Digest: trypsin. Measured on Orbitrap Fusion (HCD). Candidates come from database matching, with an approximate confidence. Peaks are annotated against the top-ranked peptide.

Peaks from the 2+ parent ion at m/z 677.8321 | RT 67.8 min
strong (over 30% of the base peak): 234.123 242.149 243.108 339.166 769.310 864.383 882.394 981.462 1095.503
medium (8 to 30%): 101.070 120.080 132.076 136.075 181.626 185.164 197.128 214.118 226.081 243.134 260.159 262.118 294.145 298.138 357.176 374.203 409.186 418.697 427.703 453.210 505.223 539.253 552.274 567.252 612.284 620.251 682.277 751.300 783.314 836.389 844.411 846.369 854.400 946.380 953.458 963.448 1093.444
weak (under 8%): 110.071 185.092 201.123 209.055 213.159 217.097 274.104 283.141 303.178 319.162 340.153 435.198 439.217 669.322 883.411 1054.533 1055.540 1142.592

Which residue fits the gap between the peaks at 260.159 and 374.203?
The match is asparagine (N): gap 114.044, residue mass 114.043.

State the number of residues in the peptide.
It has 13 residues.

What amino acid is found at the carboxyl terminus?
The residue is leucine or isoleucine (L/I).

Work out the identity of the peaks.
y_2: 260.159
y_3: 374.203
b_3: 274.104
b_6: 567.252
b_7: 682.277
b_8: 769.310
b_9: 882.394
b_10: 981.462
b_11: 1095.503
b_12(2+): 612.284
y_2-18: 242.149
y_2-17: 243.134
y_3-17: 357.176
b_8-18: 751.300
b_9-18: 864.383
b_10-18: 963.448
b_11-18(2+): 539.253
a_9: 854.400
prec-17(2+): 669.322
int(IV-28): 185.164
int(SI): 201.123
int(IV): 213.159
int(VN): 214.118
int(NQ): 243.108
int(GVHD): 409.186
int(HDSI): 453.210
imm Q: 101.070
imm H: 110.071

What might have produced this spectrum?
DGTGVHDSIVNQL - 99%

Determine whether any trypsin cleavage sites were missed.
The peptide contains none.

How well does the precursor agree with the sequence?
From the calculated m/z, 677.8335, an error of -2.1 ppm follows.